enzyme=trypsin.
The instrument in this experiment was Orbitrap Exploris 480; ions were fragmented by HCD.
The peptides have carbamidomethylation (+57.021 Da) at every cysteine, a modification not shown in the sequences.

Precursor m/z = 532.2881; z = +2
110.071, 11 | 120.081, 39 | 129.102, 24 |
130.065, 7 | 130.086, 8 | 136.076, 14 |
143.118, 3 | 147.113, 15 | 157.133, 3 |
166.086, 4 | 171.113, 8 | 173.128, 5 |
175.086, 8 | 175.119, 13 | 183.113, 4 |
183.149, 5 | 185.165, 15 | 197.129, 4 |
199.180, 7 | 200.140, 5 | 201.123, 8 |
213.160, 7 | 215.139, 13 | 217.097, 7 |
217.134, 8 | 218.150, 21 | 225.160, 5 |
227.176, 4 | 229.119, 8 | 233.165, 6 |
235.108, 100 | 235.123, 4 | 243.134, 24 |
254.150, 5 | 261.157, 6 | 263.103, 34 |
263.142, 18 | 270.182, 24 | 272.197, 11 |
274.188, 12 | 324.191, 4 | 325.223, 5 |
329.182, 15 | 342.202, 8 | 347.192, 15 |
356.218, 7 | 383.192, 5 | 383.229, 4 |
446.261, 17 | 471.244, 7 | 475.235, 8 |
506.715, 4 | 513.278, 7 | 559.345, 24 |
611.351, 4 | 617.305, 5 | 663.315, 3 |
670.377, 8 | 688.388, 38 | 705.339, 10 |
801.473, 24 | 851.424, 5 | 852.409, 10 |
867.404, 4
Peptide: DFIEIVEAK
Confidence: 0.99
PTMs: none
Monoisotopic mass: 1062.5597 Da
Precursor mass error: +1.8 ppm
Share of listed intensity explained: 64%
Bonds covered: 7 of 8
Precursor neutral mass: 1062.562 Da
Residues whose order the peaks leave open: D1-F2
Ion assignments:
110.071, 11 [?] | 120.081, 39 [imm(F)] | 129.102, 24 [y1-H2O] |
130.065, 7 [?] | 130.086, 8 [y1-NH3] | 136.076, 14 [?] |
143.118, 3 [?] | 147.113, 15 [y1] | 157.133, 3 [?] |
166.086, 4 [?] | 171.113, 8 [?] | 173.128, 5 [?] |
175.086, 8 [?] | 175.119, 13 [?] | 183.113, 4 [?] |
183.149, 5 [?] | 185.165, 15 [internal IV-CO] | 197.129, 4 [?] |
199.180, 7 [?] | 200.140, 5 [y2-H2O] | 201.123, 8 [y2-NH3] |
213.160, 7 [internal IV] | 215.139, 13 [internal IE-CO] | 217.097, 7 [?] |
217.134, 8 [?] | 218.150, 21 [y2] | 225.160, 5 [?] |
227.176, 4 [?] | 229.119, 8 [internal VE] | 233.165, 6 [?] |
235.108, 100 [a2] | 235.123, 4 [?] | 243.134, 24 [internal IE] |
254.150, 5 [?] | 261.157, 6 [?] | 263.103, 34 [b2] |
263.142, 18 [?] | 270.182, 24 [?] | 272.197, 11 [?] |
274.188, 12 [?] | 324.191, 4 [internal EIV-H2O] | 325.223, 5 [?] |
329.182, 15 [y3-H2O] | 342.202, 8 [internal EIV] | 347.192, 15 [y3] |
356.218, 7 [internal IEI] | 383.192, 5 [?] | 383.229, 4 [?] |
446.261, 17 [y4] | 471.244, 7 [internal EIVE] | 475.235, 8 [?] |
506.715, 4 [?] | 513.278, 7 [?] | 559.345, 24 [y5] |
611.351, 4 [?] | 617.305, 5 [?] | 663.315, 3 [?] |
670.377, 8 [y6-H2O] | 688.388, 38 [y6] | 705.339, 10 [?] |
801.473, 24 [y7] | 851.424, 5 [?] | 852.409, 10 [?] |
867.404, 4 [?]